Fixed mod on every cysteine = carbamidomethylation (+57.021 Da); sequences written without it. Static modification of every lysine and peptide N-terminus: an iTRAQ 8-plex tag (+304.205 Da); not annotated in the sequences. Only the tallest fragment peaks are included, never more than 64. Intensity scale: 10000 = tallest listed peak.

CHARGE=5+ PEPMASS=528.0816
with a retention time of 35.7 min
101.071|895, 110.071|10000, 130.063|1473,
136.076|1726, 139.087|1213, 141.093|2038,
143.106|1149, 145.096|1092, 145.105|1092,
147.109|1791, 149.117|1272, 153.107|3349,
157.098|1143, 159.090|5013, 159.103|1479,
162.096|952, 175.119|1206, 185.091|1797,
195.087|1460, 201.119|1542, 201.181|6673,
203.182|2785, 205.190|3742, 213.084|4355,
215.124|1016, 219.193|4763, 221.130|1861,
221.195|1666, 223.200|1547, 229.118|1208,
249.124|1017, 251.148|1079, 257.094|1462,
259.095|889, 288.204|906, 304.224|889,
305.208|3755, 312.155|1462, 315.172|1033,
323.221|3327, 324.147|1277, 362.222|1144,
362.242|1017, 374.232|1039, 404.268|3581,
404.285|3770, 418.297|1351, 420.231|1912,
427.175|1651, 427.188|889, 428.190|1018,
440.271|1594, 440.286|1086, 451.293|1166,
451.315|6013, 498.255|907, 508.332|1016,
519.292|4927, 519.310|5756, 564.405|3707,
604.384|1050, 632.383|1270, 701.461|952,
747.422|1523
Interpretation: VDIDAPDVDVHGPDWHLK, probability 0.90
Molecular formula: C105[13C]14H182N30[15N]2O35
Theoretical neutral mass: 2635.3856 Da
Mass error: -5.3 ppm
Protein's organism: Felis catus
Measured neutral mass: 2635.372 Da
Order not fixed by the main ion series: A5-W15
Assigned peaks: immonium H 110.071 | immonium W 159.090 | internal PDV 312.155 | b1 404.285 | y1 451.315 | b2 519.310 | y2 564.405 | b3 632.383 | y3 701.461 | b4 747.422

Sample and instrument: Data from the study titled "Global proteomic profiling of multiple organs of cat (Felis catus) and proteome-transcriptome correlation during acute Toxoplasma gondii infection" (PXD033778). This sample is of Felis catus origin. Conditions of this sample: time: 7 days post-infection. The digesting enzyme was trypsin. MS instrument: TripleTOF 5600.